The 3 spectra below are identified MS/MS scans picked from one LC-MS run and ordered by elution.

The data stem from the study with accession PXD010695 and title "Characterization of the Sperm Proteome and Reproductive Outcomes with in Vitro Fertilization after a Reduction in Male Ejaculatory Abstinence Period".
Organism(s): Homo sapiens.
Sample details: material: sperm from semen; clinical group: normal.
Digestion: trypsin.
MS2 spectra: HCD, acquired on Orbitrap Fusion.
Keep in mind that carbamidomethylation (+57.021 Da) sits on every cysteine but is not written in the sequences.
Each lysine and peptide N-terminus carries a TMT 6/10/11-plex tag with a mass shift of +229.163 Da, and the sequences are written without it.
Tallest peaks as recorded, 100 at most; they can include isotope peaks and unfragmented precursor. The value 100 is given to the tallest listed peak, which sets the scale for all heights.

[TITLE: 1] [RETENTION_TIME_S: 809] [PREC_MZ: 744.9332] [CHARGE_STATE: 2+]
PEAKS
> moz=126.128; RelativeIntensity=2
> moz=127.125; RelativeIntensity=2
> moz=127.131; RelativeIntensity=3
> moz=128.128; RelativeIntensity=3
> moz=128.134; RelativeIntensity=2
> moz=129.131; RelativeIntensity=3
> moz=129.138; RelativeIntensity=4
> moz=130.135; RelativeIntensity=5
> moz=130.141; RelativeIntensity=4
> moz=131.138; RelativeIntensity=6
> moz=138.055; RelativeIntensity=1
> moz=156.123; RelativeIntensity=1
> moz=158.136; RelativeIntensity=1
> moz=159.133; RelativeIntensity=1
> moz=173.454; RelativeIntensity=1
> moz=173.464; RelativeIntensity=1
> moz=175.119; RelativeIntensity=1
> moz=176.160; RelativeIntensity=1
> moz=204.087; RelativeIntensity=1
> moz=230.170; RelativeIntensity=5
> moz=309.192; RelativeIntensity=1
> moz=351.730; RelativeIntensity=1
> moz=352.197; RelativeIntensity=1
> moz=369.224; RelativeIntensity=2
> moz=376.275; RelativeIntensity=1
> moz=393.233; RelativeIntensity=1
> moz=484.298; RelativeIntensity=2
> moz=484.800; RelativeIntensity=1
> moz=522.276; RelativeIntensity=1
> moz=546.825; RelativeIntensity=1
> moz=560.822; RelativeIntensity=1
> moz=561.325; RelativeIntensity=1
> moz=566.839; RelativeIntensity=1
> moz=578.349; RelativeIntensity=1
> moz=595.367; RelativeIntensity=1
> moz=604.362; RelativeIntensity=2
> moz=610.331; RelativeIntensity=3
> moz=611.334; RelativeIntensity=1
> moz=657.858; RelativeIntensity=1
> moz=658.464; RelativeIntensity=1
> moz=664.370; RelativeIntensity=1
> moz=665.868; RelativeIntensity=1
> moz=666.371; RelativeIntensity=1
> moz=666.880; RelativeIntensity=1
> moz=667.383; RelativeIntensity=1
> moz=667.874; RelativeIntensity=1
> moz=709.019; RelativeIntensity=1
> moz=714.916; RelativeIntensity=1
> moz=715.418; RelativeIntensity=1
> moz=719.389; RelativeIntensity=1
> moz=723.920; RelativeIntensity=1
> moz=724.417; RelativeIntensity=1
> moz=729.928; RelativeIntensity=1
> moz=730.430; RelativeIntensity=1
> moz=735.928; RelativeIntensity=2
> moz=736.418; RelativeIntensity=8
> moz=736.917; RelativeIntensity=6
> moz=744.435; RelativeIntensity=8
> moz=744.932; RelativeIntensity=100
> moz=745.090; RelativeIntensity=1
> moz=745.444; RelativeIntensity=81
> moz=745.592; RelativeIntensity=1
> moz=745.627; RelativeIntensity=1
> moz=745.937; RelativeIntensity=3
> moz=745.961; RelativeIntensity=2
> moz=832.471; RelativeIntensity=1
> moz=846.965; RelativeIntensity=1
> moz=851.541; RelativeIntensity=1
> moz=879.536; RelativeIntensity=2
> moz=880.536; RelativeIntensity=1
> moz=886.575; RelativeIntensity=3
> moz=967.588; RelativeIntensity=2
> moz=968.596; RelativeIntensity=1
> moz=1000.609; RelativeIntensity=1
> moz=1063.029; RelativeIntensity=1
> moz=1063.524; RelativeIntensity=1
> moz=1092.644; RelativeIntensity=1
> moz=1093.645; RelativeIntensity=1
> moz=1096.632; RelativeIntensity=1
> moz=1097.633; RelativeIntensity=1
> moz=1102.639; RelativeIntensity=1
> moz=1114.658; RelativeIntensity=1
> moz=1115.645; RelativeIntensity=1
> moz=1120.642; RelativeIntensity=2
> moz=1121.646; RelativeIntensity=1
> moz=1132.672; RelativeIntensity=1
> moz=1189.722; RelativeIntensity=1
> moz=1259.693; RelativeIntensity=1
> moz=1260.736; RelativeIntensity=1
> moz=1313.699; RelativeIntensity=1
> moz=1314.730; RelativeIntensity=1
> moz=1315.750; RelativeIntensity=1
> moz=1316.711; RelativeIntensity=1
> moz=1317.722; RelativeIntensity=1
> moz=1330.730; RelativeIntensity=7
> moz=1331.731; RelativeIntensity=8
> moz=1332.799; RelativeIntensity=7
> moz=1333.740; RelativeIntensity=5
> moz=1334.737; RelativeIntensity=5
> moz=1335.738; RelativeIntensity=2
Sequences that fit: {"YEKPGSPPR": "near certain, 99%"}
Mods: only the fixed ones | Theoretical neutral mass: 1487.8502 Da | Residues the ladder does not order: P4-S6
Marked peaks:
175.119 y1 +R
369.224 y3 +PP
610.331 y6 +PGS
967.588 y7 +K
484.298 y7++
1096.632 y8 +E
393.233 b1 +Y
522.276 b2 +E
879.536 b3 +K
1120.642 b6 +PGS
560.822 b6++
352.197 y3-NH3
1102.639 b6-H2O
851.541 a3
1092.644 a6
735.928 prec-H2O++
736.418 prec-NH3++
744.932 prec++
230.170 intact tag
126.128 reporter
127.125 reporter
127.131 reporter
128.128 reporter
128.134 reporter
129.131 reporter
129.138 reporter
130.135 reporter
130.141 reporter
131.138 reporter
484.800 y7++ isotope
561.325 b6++ isotope
611.334 y6 isotope
736.917 prec-NH3++ isotope
880.536 b3 isotope
968.596 y7 isotope
1093.645 a6 isotope
1097.633 y8 isotope
1121.646 b6 isotope
Looks chimeric with: AKLDNNK, 2+, precursor 745.47. Ions: y1 376.275, y3 604.362, b2 658.464, y4 719.389, y5 832.471, b4 886.575, b6 1114.658

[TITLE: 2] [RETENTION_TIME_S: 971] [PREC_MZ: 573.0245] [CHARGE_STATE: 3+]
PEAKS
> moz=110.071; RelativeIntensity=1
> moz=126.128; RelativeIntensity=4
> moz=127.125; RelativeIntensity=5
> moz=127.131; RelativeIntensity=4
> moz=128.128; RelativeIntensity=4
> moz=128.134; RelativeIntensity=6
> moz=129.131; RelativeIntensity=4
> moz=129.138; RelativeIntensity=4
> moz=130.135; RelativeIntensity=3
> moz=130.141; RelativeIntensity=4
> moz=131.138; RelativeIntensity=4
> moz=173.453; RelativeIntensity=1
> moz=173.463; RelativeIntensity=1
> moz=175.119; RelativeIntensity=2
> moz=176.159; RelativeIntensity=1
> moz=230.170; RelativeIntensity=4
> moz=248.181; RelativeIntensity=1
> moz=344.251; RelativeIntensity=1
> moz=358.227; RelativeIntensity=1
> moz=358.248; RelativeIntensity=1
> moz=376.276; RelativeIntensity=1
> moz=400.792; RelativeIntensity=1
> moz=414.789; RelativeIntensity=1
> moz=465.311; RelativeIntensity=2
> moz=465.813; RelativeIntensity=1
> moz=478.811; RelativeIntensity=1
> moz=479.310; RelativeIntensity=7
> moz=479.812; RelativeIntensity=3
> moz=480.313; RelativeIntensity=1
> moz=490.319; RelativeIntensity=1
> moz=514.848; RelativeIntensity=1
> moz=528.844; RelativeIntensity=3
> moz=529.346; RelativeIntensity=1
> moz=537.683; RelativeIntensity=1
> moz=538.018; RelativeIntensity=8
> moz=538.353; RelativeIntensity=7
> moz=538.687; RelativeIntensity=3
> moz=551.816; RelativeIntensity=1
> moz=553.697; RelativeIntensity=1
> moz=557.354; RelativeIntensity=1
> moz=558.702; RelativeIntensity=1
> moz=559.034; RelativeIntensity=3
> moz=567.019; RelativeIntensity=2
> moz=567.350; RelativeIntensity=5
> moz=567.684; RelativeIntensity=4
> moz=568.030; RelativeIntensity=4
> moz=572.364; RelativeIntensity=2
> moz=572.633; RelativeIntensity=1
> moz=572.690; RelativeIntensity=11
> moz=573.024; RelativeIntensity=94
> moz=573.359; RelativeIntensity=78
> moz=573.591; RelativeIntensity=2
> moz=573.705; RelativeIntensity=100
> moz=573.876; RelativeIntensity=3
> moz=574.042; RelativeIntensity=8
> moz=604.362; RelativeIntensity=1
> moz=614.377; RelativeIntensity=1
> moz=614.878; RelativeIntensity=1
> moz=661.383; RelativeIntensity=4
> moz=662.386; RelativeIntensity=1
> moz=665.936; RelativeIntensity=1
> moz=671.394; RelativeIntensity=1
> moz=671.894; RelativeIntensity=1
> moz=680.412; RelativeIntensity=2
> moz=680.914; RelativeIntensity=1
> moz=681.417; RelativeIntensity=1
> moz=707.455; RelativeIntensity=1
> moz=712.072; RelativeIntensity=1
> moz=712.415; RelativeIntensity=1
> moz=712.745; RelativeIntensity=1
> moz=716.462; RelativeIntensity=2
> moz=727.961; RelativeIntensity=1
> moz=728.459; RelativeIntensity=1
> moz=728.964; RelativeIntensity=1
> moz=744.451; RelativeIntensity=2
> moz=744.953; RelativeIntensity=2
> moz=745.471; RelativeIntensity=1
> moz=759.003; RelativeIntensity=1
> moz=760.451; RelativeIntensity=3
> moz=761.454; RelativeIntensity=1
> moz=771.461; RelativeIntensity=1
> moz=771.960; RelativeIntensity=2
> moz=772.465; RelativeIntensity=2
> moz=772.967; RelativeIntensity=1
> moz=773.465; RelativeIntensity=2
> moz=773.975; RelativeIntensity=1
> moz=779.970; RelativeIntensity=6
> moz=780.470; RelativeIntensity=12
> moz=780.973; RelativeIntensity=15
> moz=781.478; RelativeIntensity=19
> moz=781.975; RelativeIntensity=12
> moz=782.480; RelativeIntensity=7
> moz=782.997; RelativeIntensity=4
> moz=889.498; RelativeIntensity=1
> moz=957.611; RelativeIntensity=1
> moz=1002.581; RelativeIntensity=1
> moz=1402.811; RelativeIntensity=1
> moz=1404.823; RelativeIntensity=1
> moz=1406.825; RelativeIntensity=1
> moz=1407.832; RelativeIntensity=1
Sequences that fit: {"QKLEVGNNK": "near certain, 99%"}
Mods: only the fixed ones | Theoretical neutral mass: 1716.0503 Da | Residues the ladder does not order: none
Marked peaks:
376.276 y1 +K
490.319 y2 +N
604.362 y3 +N
661.383 y4 +G
760.451 y5 +V
889.498 y6 +E
1002.581 y7 +L
358.227 b1 +Q
358.248 b2++ +K
414.789 b3++ +L
957.611 b4 +E
479.310 b4++
528.844 b5++ +V
557.354 b6++ +G
614.377 b7++ +N
671.394 b8++ +N
567.019 prec-H2O+++
567.350 prec-NH3+++
573.024 prec+++
230.170 intact tag
126.128 reporter
127.125 reporter
127.131 reporter
128.128 reporter
128.134 reporter
129.131 reporter
129.138 reporter
130.135 reporter
130.141 reporter
131.138 reporter
479.812 b4++ isotope
480.313 b4++ 2nd isotope
529.346 b5++ isotope
567.684 prec-NH3+++ isotope
573.359 prec+++ isotope
614.878 b7++ isotope
662.386 y4 isotope
671.894 b8++ isotope
761.454 y5 isotope

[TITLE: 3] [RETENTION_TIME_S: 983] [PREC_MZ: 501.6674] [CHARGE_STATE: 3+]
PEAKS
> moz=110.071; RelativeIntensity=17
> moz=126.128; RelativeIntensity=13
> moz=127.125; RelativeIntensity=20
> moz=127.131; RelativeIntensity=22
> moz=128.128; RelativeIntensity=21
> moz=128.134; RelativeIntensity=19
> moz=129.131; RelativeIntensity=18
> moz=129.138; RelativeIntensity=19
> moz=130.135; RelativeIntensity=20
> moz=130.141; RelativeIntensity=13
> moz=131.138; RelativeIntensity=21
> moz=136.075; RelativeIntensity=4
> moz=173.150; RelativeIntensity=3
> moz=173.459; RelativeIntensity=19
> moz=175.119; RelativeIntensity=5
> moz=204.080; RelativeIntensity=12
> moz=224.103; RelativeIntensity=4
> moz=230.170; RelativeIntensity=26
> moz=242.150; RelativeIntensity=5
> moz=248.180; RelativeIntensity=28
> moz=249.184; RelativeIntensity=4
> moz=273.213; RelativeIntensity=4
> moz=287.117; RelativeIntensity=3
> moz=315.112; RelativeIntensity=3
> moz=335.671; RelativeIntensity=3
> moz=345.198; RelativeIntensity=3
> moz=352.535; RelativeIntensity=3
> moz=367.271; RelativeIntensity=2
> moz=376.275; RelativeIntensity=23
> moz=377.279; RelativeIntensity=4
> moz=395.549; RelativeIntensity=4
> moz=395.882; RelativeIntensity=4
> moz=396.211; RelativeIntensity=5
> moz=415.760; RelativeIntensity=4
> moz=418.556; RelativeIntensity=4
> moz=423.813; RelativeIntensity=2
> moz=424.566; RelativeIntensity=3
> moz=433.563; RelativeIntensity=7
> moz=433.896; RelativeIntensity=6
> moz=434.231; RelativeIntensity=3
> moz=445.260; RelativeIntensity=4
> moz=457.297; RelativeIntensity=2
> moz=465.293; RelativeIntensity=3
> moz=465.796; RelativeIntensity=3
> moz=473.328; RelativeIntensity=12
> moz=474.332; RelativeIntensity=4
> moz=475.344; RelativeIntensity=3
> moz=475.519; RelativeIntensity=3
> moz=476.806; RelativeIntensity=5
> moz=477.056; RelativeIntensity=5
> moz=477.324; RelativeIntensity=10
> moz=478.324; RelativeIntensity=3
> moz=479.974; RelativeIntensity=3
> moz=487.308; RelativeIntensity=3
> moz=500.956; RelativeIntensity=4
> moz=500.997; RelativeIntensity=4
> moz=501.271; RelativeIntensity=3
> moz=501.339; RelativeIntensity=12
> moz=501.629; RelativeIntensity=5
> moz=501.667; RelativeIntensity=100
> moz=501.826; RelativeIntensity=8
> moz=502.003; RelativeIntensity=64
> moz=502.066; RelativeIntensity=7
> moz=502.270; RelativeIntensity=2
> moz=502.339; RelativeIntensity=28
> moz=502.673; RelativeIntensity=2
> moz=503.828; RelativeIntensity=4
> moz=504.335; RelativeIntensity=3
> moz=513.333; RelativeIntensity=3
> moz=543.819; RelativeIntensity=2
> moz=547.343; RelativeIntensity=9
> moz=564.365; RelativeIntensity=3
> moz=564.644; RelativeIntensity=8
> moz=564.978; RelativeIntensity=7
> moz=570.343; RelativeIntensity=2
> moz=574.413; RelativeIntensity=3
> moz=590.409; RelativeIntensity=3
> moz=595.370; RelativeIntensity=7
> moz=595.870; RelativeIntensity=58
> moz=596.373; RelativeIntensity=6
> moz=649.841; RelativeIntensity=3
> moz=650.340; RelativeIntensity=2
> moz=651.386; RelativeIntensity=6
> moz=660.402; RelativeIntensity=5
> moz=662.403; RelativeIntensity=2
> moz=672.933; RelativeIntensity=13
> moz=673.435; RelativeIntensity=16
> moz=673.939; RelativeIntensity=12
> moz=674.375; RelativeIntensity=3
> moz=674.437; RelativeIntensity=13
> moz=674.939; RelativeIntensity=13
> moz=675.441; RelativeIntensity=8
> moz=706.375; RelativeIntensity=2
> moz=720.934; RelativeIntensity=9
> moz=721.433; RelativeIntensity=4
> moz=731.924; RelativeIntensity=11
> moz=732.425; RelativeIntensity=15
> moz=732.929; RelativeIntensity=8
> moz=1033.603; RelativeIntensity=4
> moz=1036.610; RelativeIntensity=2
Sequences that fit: {"NKEVVVK": "very likely, 85%"}
Mods: only the fixed ones | Theoretical neutral mass: 1501.9800 Da | Residues the ladder does not order: N1-E3
Marked peaks:
376.275 y1 +K
475.344 y2 +V
574.413 y3 +V
415.760 b3++ +NKE
465.293 b4++ +V
564.365 b6++ +VV
501.667 prec+++
230.170 intact tag
126.128 reporter
127.125 reporter
127.131 reporter
128.128 reporter
128.134 reporter
129.131 reporter
129.138 reporter
130.135 reporter
130.141 reporter
131.138 reporter
377.279 y1 isotope
465.796 b4++ isotope
502.003 prec+++ isotope
502.339 prec+++ 2nd isotope
502.673 prec+++ 3rd isotope